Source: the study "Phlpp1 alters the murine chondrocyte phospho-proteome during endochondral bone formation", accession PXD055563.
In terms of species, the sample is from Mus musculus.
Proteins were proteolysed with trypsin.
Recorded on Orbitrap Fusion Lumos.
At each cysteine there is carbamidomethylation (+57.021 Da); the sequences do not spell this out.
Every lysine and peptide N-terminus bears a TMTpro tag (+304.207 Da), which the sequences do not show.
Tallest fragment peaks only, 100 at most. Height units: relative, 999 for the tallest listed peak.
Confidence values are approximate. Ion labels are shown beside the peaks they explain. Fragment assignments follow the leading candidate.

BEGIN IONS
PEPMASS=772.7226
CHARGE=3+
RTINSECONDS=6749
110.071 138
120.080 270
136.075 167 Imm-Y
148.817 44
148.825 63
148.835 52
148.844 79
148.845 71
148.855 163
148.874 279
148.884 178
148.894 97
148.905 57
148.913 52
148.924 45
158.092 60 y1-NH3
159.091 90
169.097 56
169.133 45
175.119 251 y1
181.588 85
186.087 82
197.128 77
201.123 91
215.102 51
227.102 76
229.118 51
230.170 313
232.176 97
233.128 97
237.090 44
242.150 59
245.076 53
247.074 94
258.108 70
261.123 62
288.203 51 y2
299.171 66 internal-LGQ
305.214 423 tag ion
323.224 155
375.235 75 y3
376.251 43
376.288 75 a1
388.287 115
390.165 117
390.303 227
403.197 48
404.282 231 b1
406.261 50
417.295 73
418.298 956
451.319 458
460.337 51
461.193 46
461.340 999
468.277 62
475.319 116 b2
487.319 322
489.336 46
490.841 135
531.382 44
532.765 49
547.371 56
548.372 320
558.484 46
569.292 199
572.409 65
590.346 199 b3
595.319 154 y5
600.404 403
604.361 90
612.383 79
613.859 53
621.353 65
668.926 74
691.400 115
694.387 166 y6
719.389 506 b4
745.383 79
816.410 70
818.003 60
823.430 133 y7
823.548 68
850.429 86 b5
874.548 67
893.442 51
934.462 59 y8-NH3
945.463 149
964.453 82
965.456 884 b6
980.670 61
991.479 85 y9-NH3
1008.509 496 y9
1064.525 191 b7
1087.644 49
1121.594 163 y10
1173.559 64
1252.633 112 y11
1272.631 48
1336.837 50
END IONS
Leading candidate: VADEMDVMLGQEVGYSIR [almost certain, 99%]
Chemical formula: C93[13C]7H163N23[15N]2O33S2; Calculated mass: 2315.1462 Da; Mass error: -0.1 ppm; Cleavages seen: 15 of 17; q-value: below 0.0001; From protein: ATP-dependent RNA helicase DHX15 (Dhx15, O35286); Residues: 205-222; Organism: Mus musculus; Observed mass: 2315.146 Da; Order not shown by the fragments: G10-Q11, G14-Y15